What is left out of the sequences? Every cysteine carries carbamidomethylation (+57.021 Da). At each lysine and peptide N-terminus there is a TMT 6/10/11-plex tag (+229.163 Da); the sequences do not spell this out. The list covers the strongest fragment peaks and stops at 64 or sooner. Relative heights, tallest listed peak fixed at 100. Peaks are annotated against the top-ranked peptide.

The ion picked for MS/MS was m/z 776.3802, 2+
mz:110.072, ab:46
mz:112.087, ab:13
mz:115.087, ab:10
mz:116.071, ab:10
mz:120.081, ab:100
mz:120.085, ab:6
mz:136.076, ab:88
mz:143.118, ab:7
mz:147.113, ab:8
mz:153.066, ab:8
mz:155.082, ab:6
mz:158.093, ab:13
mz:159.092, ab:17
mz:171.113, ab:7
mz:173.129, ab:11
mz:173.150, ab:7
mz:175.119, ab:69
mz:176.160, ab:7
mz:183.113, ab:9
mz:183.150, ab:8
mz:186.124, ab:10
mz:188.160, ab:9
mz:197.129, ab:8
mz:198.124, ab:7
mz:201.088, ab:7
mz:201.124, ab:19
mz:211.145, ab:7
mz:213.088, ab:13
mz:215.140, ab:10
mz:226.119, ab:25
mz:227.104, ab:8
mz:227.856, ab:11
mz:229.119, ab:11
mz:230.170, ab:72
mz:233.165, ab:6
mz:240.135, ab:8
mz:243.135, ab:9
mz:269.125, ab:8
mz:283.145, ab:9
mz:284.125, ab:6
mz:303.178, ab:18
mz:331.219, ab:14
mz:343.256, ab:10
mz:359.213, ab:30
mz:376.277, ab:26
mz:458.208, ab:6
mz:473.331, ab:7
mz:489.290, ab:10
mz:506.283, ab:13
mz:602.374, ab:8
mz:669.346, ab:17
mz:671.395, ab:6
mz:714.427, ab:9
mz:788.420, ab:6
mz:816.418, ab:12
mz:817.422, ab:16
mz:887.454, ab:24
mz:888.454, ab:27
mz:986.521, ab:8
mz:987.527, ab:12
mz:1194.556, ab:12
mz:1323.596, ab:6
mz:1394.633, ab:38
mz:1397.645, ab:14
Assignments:
- 175.119: y1
- 359.213: b1
- 506.283: b2
- 669.346: b3
- 816.418: b4
- 887.454: b5
- 986.521: b6
- 158.093: y1-NH3
- 331.219: a1
- 788.420: a4
- 458.208: int. FYF
- 112.087: immonium R-NH3
- 120.081: immonium F
- 136.076: immonium Y
- 230.170: whole tag
- 888.454: b5 13C
Leading candidate: EFYFAVMMER (0.99)
Molecular formula: C69[13C]4H107N14[15N]O18S2; Calculated mass: 1550.7464 Da; Precursor mass error: -0.4 ppm; Cleavages seen: 7 of 9; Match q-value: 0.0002

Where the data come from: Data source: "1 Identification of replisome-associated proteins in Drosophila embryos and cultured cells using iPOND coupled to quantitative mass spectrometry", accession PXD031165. Origin (species): Drosophila melanogaster. EdU pulse (about 10 min) or thymidine chase (30 min), formaldehyde fixation, click biotinylation, streptavidin capture; trypsin digestion, TMT10plex labelling, MudPIT LC-MS/MS on Exploris 480 (embryos) or Q Exactive HF (S2 cells), Proteome Discoverer search results. Recorded for this sample: extract: iPOND streptavidin pull-down of EdU-labelled nascent chromatin; multiplexed conditions: EdU pulse and thymidine chase replicates. The proteins had been digested by trypsin. The peptide ions were fragmented by HCD.